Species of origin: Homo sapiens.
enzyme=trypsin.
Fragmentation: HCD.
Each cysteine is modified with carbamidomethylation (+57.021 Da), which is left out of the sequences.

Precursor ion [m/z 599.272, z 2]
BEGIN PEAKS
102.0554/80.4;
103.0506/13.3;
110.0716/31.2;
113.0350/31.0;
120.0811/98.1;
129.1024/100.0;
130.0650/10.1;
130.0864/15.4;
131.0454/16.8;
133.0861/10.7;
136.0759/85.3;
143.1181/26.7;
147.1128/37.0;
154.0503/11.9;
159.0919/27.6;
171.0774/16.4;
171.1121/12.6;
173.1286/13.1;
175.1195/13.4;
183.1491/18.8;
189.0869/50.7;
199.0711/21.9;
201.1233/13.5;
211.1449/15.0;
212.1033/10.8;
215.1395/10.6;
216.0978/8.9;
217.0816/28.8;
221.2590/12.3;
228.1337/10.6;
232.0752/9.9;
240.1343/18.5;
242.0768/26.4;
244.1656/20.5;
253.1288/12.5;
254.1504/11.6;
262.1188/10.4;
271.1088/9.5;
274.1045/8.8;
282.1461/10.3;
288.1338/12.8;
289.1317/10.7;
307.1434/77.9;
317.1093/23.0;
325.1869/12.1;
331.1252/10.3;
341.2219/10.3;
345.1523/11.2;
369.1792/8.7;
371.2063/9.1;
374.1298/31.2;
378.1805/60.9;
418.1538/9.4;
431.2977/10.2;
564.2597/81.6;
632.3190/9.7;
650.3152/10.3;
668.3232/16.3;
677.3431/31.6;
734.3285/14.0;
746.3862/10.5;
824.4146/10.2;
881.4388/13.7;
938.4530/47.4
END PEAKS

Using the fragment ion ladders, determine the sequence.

Precursor (2+) at m/z 599.272: neutral mass 1196.529 Da.

y series, read from the C-terminus, starting from water plus a proton (19.018):
y1 147.1128: +128.0950 = K
y2 307.1434: +160.0306 = C(+57.02)
y3 378.1805: +71.0371 = A
y4 564.2597: +186.0792 = W
y5 677.3431: +113.0834 = L/I
y6 824.4146: +147.0715 = F
y7 881.4388: +57.0242 = G
y8 938.4530: +57.0142 = G
Whole peptide (MH+) minus the last y ion: 259.08 = perhaps C(+57.02) + V, or M + Q (order unknown)

b-ion series, N-terminus onward, starting at 1.007 (a proton):
b1 131.0454: +130.0381 = S with the terminal +43.01
b? 317.1093: +186.0639 = perhaps W, or A + D, or E + G (order unknown)
b? 374.1298: +57.0205 = G

b 131.0454 plus y 938.4530 differs from the neutral mass plus two protons by 129.05 = E

The matching sequence is [+43.0058]-SEGGFIWACK, which has a calculated mass of 1196.528 Da. The mass differences alone cannot distinguish L from I.

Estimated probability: 0.99
Peak annotations: y1 = 147.1128, y2 = 307.1434, y3 = 378.1805, y4 = 564.2597, y5 = 677.3431, y6 = 824.4146, y7 = 881.4388, y8 = 938.4530, b1 = 131.0454, b3 = 317.1093, b4 = 374.1298, y1-H2O = 129.1024, y1-NH3 = 130.0864, y2-H2O = 289.1317, b2-H2O = 242.0768, a1 = 103.0506, internal GGF = 262.1188, internal IWA = 371.2063, internal WAC = 418.1538, imm E = 102.0554, imm F = 120.0811, imm W = 159.0919